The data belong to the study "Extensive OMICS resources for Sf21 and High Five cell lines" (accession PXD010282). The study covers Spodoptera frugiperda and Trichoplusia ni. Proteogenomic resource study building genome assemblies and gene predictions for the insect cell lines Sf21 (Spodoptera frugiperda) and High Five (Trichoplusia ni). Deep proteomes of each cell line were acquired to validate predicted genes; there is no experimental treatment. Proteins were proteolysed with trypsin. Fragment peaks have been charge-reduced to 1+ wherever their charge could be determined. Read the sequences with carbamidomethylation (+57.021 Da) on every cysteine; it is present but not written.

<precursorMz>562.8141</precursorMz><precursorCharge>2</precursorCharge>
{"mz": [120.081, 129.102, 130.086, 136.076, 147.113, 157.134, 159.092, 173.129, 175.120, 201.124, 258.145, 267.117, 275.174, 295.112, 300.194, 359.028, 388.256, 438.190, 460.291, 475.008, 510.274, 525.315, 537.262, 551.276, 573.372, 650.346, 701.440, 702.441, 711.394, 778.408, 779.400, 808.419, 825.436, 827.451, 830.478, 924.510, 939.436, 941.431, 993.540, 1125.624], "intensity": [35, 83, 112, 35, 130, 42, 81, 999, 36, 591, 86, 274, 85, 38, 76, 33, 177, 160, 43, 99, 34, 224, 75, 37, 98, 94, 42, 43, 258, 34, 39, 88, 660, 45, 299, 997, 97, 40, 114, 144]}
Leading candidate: SLVNWHLQK
Reliability: very high, 99%
Modifications: none | Theoretical neutral mass: 1123.6138 Da | Share of listed intensity explained: 73% | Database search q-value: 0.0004 | Protein: 28S ribosomal protein S35, mitochondrial (LOC113508990, A0A7E5X5V2) | Residues: 273-281 | Measured neutral mass: 1123.614 Da | Order taken from the database: S1-L2
Marked peaks: 173.129 a2; 924.510 y7; 825.436 y6; 201.124 b2; 711.394 y5; 525.315 y4; 388.256 y3; 438.190 int. NWH; 147.113 y1; 130.086 y1-NH3; 808.419 y6-NH3; 258.145 y2-NH3; 275.174 y2; 129.102 y1-H2O; 159.092 Imm-W; 300.194 b3; 551.276 int. NWHL